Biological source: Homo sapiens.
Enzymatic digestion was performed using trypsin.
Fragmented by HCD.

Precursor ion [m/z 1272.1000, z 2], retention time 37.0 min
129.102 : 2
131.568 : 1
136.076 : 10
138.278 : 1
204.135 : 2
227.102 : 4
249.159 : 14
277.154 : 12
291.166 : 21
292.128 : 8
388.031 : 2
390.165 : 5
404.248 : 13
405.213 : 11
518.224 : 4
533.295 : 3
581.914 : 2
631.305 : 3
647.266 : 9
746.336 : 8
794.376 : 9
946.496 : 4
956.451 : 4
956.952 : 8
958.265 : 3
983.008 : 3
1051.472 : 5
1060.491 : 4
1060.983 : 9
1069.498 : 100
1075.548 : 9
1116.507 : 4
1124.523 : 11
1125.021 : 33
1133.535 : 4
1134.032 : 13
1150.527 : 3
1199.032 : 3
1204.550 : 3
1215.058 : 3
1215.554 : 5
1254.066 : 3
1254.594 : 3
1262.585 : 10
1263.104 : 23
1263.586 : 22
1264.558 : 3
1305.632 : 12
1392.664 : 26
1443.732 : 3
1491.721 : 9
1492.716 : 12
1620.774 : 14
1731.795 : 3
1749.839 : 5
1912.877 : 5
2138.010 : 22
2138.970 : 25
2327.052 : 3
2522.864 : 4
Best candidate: LYQPEYQEVSTEEQREEISGK at M+1
Assignment confidence: 90%
Molecular formula: C109H168N28O42 | Theoretical neutral mass: 2541.1871 Da | From protein: Hypoxia up-regulated protein 1 (HYOU1, Q9Y4L1) | Protein positions: 754-774 | Organism: Homo sapiens
Ions assigned: 129.102: y1-H2O, 136.076: immonium Y, 204.135: y2, 227.102: PE internal, 249.159: a2, 277.154: b2, 291.166: y3, 292.128: YQ internal, 390.165: PEY internal, 404.248: y4, 405.213: b3, 518.224: YQPE internal, 533.295: y5, 631.305: b5, 647.266: PEYQE internal, 746.336: PEYQEV internal, 794.376: b6, 946.496: y8, 956.451: y16^2, 956.952: y16^2 iso1, 1051.472: b8, 1060.491: y18-H2O^2, 1060.983: b17-H2O^2, 1069.498: y18^2, 1075.548: y9, 1124.523: y19-H2O^2, 1125.021: y19-NH3^2, 1133.535: y19^2, 1134.032: y19^2 iso1, 1150.527: b9, 1215.058: y20^2, 1215.554: y20^2 iso1, 1262.585: precursor-H2O^2, 1263.104: precursor-NH3^2, 1305.632: y11, 1392.664: y12, 1491.721: y13, 1492.716: y13 iso1, 1620.774: y14, 1731.795: y15-NH3, 2138.010: y18, 2138.970: b17